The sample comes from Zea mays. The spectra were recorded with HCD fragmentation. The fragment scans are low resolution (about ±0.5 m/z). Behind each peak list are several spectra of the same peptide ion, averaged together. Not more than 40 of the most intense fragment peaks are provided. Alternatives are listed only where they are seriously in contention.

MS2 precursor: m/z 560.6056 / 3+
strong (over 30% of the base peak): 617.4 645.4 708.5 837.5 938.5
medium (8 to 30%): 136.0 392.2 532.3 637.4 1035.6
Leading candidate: HHIEGAPTEADFEVK (0.90)
Formula: C74H110N20O25; Theoretical neutral mass: 1678.7951 Da; Backbone bonds with an ion: 5 of 14; Residues whose order the peaks leave open: H1-A6, D11-K15
Explained peaks: a6 (617.4), y5 (637.4), b6 (645.4), y6 (708.5), y7 (837.5), y8 (938.5), y9 (1035.6)